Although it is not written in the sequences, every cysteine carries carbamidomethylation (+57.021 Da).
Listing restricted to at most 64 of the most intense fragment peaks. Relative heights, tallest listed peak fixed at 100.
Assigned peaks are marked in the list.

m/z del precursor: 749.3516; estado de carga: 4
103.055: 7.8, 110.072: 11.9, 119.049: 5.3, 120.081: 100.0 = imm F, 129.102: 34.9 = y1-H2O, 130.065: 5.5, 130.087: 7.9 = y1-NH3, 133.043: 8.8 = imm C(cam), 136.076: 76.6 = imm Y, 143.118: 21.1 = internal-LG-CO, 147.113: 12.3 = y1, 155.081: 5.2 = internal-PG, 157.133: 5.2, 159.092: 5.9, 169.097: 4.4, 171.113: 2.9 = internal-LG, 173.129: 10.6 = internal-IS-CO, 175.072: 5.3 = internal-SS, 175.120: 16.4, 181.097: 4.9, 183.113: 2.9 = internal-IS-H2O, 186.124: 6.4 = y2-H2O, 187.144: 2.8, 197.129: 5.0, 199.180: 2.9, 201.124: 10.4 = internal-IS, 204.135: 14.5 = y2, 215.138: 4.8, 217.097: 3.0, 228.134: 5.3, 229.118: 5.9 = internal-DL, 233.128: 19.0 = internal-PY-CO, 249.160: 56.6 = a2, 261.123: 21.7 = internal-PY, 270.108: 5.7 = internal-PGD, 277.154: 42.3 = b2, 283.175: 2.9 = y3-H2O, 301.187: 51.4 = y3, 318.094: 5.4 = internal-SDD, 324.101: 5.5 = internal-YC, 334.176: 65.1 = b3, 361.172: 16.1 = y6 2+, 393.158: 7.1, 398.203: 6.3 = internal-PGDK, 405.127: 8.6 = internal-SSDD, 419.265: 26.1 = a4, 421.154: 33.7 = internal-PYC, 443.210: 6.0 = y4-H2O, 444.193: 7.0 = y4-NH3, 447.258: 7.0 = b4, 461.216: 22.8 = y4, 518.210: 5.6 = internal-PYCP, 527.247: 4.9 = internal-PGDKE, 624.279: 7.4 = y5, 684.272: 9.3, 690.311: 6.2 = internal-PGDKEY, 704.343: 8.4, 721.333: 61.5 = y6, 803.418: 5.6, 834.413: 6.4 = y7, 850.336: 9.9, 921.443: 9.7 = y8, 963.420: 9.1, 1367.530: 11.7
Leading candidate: YLGIPGDKEYCISSDDLFSLPYCPGK
Match confidence: 90%
Alternative assignments: n/a
Modified residues: only the fixed ones
Calculated monoisotopic mass: 2993.3827 Da
Precursor error: -1.8 ppm
Explained intensity: 85%
Cleavages seen: 11 of 25
Protein match: Thioredoxin reductase 1, cytoplasmic (TXNRD1, Q16881)
Residues: 317-342
Taxon: Homo sapiens
Neutral mass: 2993.377 Da

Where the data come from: Sample: Homo sapiens. Recorded for this sample: strain: HUVEC (primary human umbilical vein endothelial cells); material: endothelial cells; treatment: interleukin 1-beta; extract: cytoplasmic fraction; method: Q Exactive, data-dependent acquisition, label-free. The proteins were cleaved with trypsin. Which fragmentation method? HCD.